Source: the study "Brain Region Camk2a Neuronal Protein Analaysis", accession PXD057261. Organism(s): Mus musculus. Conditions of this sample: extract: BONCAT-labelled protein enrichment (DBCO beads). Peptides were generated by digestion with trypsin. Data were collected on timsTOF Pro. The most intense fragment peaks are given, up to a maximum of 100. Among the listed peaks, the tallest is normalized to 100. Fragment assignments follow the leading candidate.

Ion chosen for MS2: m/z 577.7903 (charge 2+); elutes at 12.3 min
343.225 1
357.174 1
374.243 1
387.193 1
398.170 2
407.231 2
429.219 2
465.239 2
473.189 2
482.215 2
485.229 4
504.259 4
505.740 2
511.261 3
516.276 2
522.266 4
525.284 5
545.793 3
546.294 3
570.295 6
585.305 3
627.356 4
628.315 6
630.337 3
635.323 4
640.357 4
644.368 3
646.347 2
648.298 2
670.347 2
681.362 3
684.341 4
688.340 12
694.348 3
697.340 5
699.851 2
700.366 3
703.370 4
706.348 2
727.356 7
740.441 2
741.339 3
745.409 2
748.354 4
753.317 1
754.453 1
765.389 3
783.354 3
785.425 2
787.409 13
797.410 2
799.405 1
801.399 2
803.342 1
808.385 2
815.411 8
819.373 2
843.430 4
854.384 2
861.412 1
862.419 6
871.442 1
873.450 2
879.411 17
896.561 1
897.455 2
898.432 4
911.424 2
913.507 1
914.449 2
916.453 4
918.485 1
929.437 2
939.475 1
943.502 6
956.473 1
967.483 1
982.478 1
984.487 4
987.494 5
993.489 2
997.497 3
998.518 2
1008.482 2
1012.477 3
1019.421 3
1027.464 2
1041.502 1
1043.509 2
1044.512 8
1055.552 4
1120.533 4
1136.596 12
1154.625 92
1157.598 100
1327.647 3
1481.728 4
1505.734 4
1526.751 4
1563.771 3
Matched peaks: 407.23: y3, 504.26: y8++, 522.27: y4, 545.79: precursor-CH4SO++, 546.29: precursor-CH4SO++ iso1, 748.35: b6, 843.43: b7-H2O, 861.41: y7-H2O, 879.41: y7, 1008.48: b8
Assignment: FKDELDIM[+15.9949]K [good]
PTMs: oxidation on M8
Molecular formula: C51H83N11O17S
Calculated mass: 1153.5689 Da
Precursor mass error: -2.5 ppm
Cleavages seen: 5 of 8
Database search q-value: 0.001